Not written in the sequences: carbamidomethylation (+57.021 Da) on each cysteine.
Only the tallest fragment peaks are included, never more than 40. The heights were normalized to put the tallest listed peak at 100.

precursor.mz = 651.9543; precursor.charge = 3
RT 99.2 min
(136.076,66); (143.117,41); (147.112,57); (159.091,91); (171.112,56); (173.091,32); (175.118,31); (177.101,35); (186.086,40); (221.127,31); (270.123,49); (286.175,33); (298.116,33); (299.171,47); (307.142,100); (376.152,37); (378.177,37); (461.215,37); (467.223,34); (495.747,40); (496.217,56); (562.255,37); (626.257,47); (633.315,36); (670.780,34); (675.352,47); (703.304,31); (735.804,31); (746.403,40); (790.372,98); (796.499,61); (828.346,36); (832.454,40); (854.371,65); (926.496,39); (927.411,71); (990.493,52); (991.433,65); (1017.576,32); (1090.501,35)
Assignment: LGQWEDAYHDLTM[+15.9949]ACK
Confidence: 0.99
Modifications: oxidation on M13; Chemical formula: C84H124N22O28S2; Theoretical neutral mass: 1952.8397 Da; Intensity explained: 58%; Bonds covered: 9 of 15; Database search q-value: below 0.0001; Precursor neutral mass: 1952.841 Da
Matched peaks:
136.076 imm. Y
143.117 a2
147.112 y1
159.091 imm. W
171.112 b2
186.086 int. GQ
299.171 b3
307.142 y2
378.177 y3
461.215 y4-CH4SO
467.223 int. HDLT
496.217 y8(2+)
626.257 y5
670.780 y11(2+)
675.352 y6-CH4SO
790.372 y7-CH4SO
828.346 y13(2+)
854.371 y7
991.433 y8
1090.501 y9-CH4SO

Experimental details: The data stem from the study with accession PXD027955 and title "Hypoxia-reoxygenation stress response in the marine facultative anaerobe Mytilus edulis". The specimen is from Mytilus edulis. Recorded for this sample: material: digestive gland mitochondria; extract: phosphoprotein enrichment; treatment: hypoxia-reoxygenation (10 min anoxia, 15 min reoxygenation). Digestion enzyme: trypsin. Spectrometer: Q Exactive.